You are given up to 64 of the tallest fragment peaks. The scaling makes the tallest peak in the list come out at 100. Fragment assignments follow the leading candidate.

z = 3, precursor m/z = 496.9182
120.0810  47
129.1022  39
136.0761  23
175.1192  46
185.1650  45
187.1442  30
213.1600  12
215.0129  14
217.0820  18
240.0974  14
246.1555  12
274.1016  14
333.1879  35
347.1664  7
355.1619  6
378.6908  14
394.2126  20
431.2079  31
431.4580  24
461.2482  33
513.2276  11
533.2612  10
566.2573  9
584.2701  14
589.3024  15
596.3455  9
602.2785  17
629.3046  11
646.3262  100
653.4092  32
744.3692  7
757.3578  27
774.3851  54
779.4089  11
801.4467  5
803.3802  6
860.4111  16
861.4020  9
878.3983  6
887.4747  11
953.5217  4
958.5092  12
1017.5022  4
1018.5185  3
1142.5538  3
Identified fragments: y1 at 175.12, y3 at 333.19, y4 at 461.25, y5 at 589.30, y6 at 646.33, y7 at 774.39, y8 at 887.47, y9 at 958.51, b7 at 602.28, y6-17 at 629.30, y7-17 at 757.36, y7-18^2 at 378.69, b6-18 at 513.23, b7-18 at 584.27, internal SE at 217.08, internal SEG at 274.10
Peptide call: ASSEGVAIQGQQGTR - confident
Formula: C59H101N21O24
Calculated monoisotopic mass: 1487.7328 Da
Matched intensity: 49%
Backbone bonds with an ion: 8 of 14
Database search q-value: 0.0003

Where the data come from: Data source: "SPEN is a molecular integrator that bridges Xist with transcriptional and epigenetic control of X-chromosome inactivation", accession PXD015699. This one is from Mus musculus. Recorded for this sample: material: nuclear extract; extract: GFP-trap immunoprecipitate. Peptides were generated by digestion with trypsin. MS instrument: Q Exactive HF-X | fragmentation: HCD.